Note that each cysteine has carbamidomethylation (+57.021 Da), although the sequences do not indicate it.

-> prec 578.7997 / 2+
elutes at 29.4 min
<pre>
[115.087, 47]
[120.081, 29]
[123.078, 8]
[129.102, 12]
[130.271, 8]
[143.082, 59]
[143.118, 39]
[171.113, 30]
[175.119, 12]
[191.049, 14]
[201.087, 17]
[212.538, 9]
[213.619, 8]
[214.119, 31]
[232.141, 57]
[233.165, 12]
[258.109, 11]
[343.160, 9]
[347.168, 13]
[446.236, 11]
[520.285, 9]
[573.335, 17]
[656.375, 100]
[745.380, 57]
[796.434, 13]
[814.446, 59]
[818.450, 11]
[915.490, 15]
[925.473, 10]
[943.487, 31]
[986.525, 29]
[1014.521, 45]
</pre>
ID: (carb)-VAEGTPLVDGR, good, 90%
Mods: carbamylation on the N-terminus
Molecular formula: C48H81N15O18
Theoretical neutral mass: 1155.5884 Da
Precursor mass error: -3.1 ppm
Matched intensity: 62%
Backbone bonds with an ion: 8 of 10
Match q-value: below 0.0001
Protein match: Delta(14)-sterol reductase LBR (Lbr, Q3U9G9)
Residues: 291-301
Species: Mus musculus
Neutral mass: 1155.585 Da
Annotated peaks:
115.087 → a1
143.082 → b1
175.119 → y1
201.087 → internal AE
214.119 → b2
232.141 → y2
258.109 → internal AEG
343.160 → b3
347.168 → y3
446.236 → y4
656.375 → y6
796.434 → y8-H2O
814.446 → y8
943.487 → y9
1014.521 → y10

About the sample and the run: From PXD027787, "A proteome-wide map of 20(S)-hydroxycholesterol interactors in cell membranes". organism=Mus musculus. The sample: strain: NIH3T3; material: cell lysate; extract: biotinylated 20(S)-hydroxycholesterol probe pulldown. The digesting enzyme was trypsin. Frag. method: HCD.